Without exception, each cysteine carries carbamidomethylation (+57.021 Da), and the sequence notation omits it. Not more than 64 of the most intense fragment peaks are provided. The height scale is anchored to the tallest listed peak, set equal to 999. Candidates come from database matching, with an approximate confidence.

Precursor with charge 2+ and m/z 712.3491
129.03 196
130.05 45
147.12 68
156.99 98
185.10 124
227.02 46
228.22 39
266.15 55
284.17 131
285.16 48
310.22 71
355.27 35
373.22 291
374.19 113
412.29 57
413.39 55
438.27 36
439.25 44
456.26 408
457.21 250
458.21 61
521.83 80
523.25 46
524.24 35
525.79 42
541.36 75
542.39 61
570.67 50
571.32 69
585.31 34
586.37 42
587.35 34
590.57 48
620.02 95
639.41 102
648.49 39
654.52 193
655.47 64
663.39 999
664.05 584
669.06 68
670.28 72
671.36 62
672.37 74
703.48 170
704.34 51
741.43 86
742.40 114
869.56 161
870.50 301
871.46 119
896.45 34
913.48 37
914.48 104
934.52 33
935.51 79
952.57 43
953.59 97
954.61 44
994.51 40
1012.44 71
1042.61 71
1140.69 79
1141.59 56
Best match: SPVKEEAKT(+79.97)PEK isolated at M+1 (prob. 0.90) / QPFS(+79.97)VLVAEPEK (prob. 0.05)
Monoisotopic mass: 1421.6803 Da
Stretches of unproven order: S1-P2, P10-E11
Labelled peaks, taking the likeliest candidate:
ion	m/z
y1	147.12
y3	373.22
y10++	620.02
b2	185.10
b3	284.17
b4	412.29
b5	541.36
b6	670.28
b7	741.43
b8	869.56
y3-H2O	355.27
y4-H3PO4	456.26
y8-H3PO4	913.48
y8-NH3	994.51
y10-H3PO4	1140.69
b3-H2O	266.15
b5-H2O	523.25
b9-H3PO4	952.57
a2	156.99
y10-H3PO4 13C	1141.59

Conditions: In terms of species, the sample is from Homo sapiens. Recorded for this sample: material: fresh frozen brain tissue; clinical group: normal brain. The instrument in this experiment was Orbitrap Fusion Lumos. Low-resolution MS/MS; allow 0.5 m/z on fragment masses.